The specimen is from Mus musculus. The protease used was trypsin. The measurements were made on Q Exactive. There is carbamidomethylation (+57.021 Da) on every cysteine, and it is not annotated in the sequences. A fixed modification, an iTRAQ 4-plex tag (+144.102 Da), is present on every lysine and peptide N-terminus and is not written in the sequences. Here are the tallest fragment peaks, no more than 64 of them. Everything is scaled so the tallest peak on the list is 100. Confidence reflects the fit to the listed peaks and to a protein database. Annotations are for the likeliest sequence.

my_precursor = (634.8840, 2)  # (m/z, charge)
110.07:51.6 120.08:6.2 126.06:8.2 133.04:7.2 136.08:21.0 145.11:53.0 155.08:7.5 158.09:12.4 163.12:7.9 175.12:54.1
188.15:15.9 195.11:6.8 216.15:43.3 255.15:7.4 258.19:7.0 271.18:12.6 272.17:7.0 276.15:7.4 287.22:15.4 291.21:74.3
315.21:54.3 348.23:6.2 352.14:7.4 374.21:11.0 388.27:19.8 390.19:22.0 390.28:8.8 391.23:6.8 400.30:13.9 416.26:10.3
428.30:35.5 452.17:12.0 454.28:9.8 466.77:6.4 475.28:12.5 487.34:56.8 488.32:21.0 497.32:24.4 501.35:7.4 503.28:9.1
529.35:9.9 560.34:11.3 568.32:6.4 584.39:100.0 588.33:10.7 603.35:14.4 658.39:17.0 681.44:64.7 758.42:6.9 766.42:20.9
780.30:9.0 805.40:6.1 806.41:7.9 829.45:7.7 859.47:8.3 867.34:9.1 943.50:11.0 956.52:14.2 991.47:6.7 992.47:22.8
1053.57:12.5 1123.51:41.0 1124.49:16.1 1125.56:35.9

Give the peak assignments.
291.21 y1 | 390.28 y2 | 487.34 y3 | 584.39 y4 | 681.44 y5 | 216.15 b1 | 315.21 b2 | 428.30 b3 | 588.33 b4 | 188.15 a1 | 287.22 a2 | 400.30 a3 | 560.34 a4 | 391.23 int. PPPV | 133.04 immonium C(cam) | 145.11 whole tag

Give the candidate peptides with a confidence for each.
AVLCPPPVK
ID confidence: 99%

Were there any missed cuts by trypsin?
No site was missed.

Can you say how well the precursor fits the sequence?
The calculated m/z is 634.8856, so the error is -2.5 ppm.

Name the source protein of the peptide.
Ras-related C3 botulinum toxin substrate 1 (Rac1, P63001), residues 175 to 183; number of other genes with the same peptide: 1.

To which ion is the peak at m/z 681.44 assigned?
m/z 681.44: y5, the last 5 residues (PPPVK), charge 1+.